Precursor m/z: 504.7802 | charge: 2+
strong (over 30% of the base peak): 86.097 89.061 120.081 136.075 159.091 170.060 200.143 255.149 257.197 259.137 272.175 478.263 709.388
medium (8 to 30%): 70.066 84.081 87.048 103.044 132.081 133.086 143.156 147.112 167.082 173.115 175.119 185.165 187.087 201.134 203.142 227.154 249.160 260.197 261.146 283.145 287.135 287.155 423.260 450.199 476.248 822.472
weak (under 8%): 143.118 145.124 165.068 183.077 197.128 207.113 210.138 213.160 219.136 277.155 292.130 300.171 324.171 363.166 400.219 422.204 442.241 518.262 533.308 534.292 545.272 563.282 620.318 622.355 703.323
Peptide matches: {"WLSAQYLK": 0.99}
Monoisotopic mass: 1007.5440 Da
Precursor error: +1.8 ppm
Matched intensity: 43%
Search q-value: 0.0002
Order taken from the database: A4-Q5
What each peak is: immonium L/I = 86.10 | immonium W = 159.09 | a2+ = 272.18 | y6+ = 709.39 | immonium Y = 136.08 | y1+ = 147.11 | internal SAQ = 287.14 | immonium K-NH3 = 84.08 | y3+ = 423.26 | internal SAQY = 450.20 | y2+ = 260.20 | y7+ = 822.47 | internal AQYL = 476.25 | y5+ = 622.36 | internal AQY = 363.17 | internal LSAQ = 400.22 | y4-NH3+ = 534.29 | b2+ = 300.17 | y4-H2O+ = 533.31

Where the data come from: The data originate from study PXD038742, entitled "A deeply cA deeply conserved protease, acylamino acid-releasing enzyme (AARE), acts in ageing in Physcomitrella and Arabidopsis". Recorded for this sample: organism: Physcomitrella patens. Protease used: trypsin. Which instrument? Q Exactive.